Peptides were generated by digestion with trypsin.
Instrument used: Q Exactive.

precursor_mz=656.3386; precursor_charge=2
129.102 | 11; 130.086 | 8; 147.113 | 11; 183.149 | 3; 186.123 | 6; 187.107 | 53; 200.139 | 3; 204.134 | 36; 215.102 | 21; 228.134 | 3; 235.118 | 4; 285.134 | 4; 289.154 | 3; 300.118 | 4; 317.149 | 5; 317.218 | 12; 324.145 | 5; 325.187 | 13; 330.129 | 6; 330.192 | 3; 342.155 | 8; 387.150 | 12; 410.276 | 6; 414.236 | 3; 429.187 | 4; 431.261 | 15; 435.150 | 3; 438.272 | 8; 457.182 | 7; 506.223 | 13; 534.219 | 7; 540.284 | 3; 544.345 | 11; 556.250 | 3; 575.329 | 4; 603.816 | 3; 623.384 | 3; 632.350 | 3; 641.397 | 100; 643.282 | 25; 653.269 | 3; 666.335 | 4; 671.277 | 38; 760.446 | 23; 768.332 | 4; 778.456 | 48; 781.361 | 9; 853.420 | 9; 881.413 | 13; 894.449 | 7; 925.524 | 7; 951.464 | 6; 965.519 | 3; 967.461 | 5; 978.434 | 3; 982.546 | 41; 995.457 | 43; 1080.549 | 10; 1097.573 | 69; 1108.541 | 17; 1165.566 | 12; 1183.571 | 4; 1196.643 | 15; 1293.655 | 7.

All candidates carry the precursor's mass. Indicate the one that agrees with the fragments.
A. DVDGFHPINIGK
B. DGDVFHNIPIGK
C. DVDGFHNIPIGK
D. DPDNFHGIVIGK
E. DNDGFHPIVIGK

A (DVDGFHPINIGK). Matched fragment ions of the b and y series: 21 for A, 13 for B, 17 for C, 7 for D and 7 for E.

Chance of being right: 0.99
Ions assigned: y(1)-H2O+ at 129.102 | y(1)-NH3+ at 130.086 | y(1)+ at 147.113 | y(2)-H2O+ at 186.123 | a(2)+ at 187.107 | int(IN-CO) at 200.139 | y(2)+ at 204.134 | b(2)+ at 215.102 | int(IN) at 228.134 | int(HP) at 235.118 | int(FH) at 285.134 | y(3)+ at 317.218 | int(PIN) at 325.187 | b(3)+ at 330.129 | int(GFH) at 342.155 | b(4)+ at 387.150 | y(4)-NH3+ at 414.236 | y(4)+ at 431.261 | int(PINI) at 438.272 | int(DGFH) at 457.182 | a(5)+ at 506.223 | b(5)+ at 534.219 | y(10)-H2O++ at 540.284 | y(5)+ at 544.345 | y(6)+ at 641.397 | a(6)+ at 643.282 | b(6)-H2O+ at 653.269 | b(6)+ at 671.277 | b(7)+ at 768.332 | y(7)+ at 778.456 | a(8)+ at 853.420 | b(8)+ at 881.413 | y(8)+ at 925.524 | y(9)-NH3+ at 965.519 | a(9)+ at 967.461 | b(9)-NH3+ at 978.434 | y(9)+ at 982.546 | b(9)+ at 995.457 | y(10)-NH3+ at 1080.549 | y(10)+ at 1097.573 | b(10)+ at 1108.541 | b(11)+ at 1165.566 | y(11)+ at 1196.643